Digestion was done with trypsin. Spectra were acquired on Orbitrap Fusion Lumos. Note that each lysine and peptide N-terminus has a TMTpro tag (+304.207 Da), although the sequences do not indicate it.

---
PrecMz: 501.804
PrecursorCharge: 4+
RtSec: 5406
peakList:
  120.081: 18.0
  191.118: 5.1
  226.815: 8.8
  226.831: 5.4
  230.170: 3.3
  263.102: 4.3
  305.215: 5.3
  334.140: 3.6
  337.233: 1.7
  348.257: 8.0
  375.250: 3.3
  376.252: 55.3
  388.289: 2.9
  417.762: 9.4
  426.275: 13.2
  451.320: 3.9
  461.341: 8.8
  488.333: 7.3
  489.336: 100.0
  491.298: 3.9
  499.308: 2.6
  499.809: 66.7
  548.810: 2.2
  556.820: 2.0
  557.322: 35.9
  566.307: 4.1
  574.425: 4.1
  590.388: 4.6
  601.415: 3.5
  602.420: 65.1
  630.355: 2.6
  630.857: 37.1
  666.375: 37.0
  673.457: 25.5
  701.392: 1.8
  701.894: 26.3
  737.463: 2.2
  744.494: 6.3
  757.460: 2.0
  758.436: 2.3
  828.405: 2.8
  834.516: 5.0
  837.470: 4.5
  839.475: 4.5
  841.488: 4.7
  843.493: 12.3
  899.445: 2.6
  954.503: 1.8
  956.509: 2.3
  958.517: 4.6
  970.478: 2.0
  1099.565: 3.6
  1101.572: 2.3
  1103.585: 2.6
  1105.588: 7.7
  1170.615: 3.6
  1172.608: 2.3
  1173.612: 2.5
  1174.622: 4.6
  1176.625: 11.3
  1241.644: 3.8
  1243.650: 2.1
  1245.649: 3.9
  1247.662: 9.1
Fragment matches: 451.320 = y1 +K; 426.275 = y4(2+) +PFR; 499.809 = y5(2+) +F; 557.322 = y6(2+) +D; 630.857 = y7(2+) +F; 666.375 = y8(2+) +A; 701.894 = y9(2+) +A; 758.436 = y10(2+) +L; 376.252 = b1 +A; 489.336 = b2 +L; 602.420 = b3 +L; 673.457 = b4 +A; 744.494 = b5 +A; 737.463 = y3-NH3; 834.516 = y4-NH3; 417.762 = y4-NH3(2+); 491.298 = y5-NH3(2+); 548.810 = y6-NH3(2+); 348.257 = a1; 461.341 = a2; 574.425 = a3; 263.102 = internal FD; 334.140 = internal AFD; 120.081 = F immonium; 305.215 = intact tag
Peptide call: ALLAAFDFPFRK (99%)
Formula: C85[13C]14H152N18[15N]4O21
Calculated monoisotopic mass: 2003.1853 Da
Explained intensity: 77%
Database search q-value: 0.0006
Measured neutral mass: 2003.187 Da
Residues whose order the peaks leave open: P9-R11